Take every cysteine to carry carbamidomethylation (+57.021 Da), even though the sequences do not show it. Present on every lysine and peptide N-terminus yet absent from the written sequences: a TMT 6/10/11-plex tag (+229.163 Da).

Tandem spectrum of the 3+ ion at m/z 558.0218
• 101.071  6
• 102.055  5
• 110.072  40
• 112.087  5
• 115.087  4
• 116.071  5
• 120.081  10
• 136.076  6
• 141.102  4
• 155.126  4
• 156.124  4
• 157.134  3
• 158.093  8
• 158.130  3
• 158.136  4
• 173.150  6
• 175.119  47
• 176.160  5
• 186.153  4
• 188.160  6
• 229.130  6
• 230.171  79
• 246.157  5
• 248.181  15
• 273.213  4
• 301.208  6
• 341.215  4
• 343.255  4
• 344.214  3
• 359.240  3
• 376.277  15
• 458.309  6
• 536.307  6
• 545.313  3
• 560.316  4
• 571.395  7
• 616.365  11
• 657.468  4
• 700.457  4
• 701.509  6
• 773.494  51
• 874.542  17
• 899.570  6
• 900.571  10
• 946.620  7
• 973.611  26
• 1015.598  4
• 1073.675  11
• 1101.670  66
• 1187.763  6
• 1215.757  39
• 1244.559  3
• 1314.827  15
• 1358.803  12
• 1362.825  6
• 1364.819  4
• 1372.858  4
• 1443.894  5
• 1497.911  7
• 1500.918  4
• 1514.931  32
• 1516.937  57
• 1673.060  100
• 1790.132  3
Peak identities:
230.171 tag ion
1101.670 b6
773.494 b3
175.119 y1
973.611 b5
874.542 b4
1073.675 a6
158.093 y1-NH3
571.395 y5
101.071 Imm-Q
301.208 b1
229.130 y2-NH3
899.570 y8
458.309 y4
112.087 Imm-R-NH3
246.157 y2
273.213 a1
359.240 y3
Peptide call: AKDTVQLVIAR, very strong
Mods: only the fixed ones; Calculated mass: 1671.0449 Da; Error: -0.8 ppm; Bond coverage: 9 of 10; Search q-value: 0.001; Protein: Multiple PDZ domain protein (MPDZ, O75970); Location: 212-222; Taxon: Homo sapiens

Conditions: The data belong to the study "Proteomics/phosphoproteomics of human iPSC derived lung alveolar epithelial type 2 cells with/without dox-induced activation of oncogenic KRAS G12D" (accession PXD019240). The sample was taken from Homo sapiens. The sample: strain: iPSC line with NKX2-1 GFP and SFTPC tdTomato reporters; material: iPSC-derived alveolar epithelial type 2 cells; genotype: doxycycline-inducible KRAS G12D in AAVS1; extract: whole proteome; tmt mix: doxycycline vs vehicle. Protease for the digest: trypsin. Which instrument? Q Exactive HF-X. Note that fragments of known charge are reported as if singly charged.